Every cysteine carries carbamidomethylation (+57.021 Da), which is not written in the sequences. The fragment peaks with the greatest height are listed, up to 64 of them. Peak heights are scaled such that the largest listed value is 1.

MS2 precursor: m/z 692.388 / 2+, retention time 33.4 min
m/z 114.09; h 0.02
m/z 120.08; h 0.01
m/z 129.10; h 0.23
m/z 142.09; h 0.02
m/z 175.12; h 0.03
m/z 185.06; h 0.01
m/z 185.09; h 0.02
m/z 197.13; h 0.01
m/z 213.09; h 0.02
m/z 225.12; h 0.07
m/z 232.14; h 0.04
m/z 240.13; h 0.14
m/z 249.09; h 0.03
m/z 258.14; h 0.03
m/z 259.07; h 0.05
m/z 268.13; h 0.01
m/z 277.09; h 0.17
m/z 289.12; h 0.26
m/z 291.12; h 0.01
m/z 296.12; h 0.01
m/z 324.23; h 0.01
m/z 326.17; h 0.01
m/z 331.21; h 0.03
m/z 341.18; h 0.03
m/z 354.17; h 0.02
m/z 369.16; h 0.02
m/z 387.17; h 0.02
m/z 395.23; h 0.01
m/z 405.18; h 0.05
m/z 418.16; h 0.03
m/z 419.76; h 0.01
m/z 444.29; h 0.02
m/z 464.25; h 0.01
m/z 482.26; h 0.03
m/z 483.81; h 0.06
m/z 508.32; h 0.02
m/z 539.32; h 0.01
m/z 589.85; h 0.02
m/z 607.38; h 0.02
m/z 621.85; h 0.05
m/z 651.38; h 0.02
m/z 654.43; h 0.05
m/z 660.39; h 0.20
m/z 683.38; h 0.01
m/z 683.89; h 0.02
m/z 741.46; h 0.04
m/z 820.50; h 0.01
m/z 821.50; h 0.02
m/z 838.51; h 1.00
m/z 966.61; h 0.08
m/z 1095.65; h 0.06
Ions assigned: y(1) +R = 175.12 | y(2) +G = 232.14 | y(3) +V = 331.21 | y(4) +L = 444.29 | y(6) +PL = 654.43 | y(7) +S = 741.46 | y(8) +P = 838.51 | y(8)++ = 419.76 | y(9) +K = 966.61 | y(9)++ = 483.81 | y(10) +E = 1095.65 | y(11)++ +M(+15.99) = 621.85 | b(1) +(+42.01)-V = 142.09 | b(2) +M(+15.99) = 289.12 | b(3) +E = 418.16 | y(8)-H2O = 820.50 | y(10)-H2O++ = 539.32 | y(11)-CH4SO++ = 589.85 | b(2)-CH4SO = 225.12 | b(3)-CH4SO = 354.17 | b(4)-CH4SO = 482.26 | a(1) = 114.09 | p-CH4SO++ = 660.39 | p-H2O++ = 683.38 | int(PS) = 185.09 | int(EK-H2O) = 240.13 | int(M(+15.99)E-CO) = 249.09 | int(EK) = 258.14 | int(M(+15.99)E-H2O) = 259.07 | int(M(+15.99)E) = 277.09 | int(PLL) = 324.23 | int(M(+15.99)EK-H2O) = 387.17 | int(PSPL) = 395.23 | int(M(+15.99)EK) = 405.18 | int(PSPLL) = 508.32 | int(PSPLLV) = 607.38 | p-H2O++ isotope = 683.89
Best match: (+42.01)-VM(+15.99)EKPSPLLVGR
Confidence: 99%
Elemental formula: C61H106N16O18S; Calculated mass: 1382.7592 Da; Explained intensity: 86%; Backbone bonds with an ion: 10 of 11; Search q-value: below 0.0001; Order taken from the database: P7-L8

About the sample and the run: The sample was obtained from Homo sapiens. Experimental condition: strain: HEK293T; material: cells; treatment: paclitaxel (mitotic arrest); time: mitosis; medium: DMEM with 10% fetal bovine serum; extract: anti-FLAG immunoprecipitation, in-gel digest. Proteolysis: trypsin. Which instrument and fragmentation? Q Exactive HF and HCD.